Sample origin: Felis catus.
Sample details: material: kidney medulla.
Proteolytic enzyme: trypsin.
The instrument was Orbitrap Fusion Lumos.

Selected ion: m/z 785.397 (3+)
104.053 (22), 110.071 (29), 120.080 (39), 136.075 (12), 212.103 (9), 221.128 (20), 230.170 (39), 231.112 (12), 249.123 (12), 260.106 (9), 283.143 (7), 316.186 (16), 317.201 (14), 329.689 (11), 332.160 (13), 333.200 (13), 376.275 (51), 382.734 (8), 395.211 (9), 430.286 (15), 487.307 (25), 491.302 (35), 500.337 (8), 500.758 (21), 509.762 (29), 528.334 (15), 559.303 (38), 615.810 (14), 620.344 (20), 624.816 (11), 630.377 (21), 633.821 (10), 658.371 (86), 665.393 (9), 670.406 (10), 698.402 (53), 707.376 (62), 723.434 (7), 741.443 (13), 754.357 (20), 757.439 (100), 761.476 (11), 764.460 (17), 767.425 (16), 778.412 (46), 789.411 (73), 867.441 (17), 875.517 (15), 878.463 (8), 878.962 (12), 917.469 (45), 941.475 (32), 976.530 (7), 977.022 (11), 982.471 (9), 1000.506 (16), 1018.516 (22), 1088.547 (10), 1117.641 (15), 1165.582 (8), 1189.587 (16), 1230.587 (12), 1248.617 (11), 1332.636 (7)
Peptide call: [TMT6plex]-AGSNVMQTFTFYASEDK[TMT6plex]
Chance of being right: 99%
Mods: a TMT 6/10/11-plex tag on the N-terminus and a TMT 6/10/11-plex tag on K17; Chemical formula: C99[13C]8H162N22[15N]2O33S; Calculated mass: 2353.1666 Da; Intensity explained: 54%; Cleavages seen: 13 of 16; Protein: Betaine--homocysteine S-methyltransferase 1 (BHMT, A0ABI7YFE4); Neutral mass: 2353.169 Da; Stretches of unproven order: A1-N4
Marked peaks: y1 = 376.275 | y2 = 491.302 | y3 = 620.344 | y4 = 707.376 | y5 = 778.412 | y6 = 941.475 | y7 = 1088.547 | y8 = 1189.587 | b4 = 559.303 | b5 = 658.371 | b6 = 789.411 | b7 = 917.469 | b8 = 1018.516 | b9 = 1165.582 | b8-H2O = 1000.506 | b10-H2O = 1248.617 | a5 = 630.377 | internal TF-CO = 221.128 | internal TF-H2O = 231.112 | internal TF = 249.123 | internal MQ = 260.106 | imm(M) = 104.053 | imm(F) = 120.080 | imm(Y) = 136.075 | whole tag = 230.170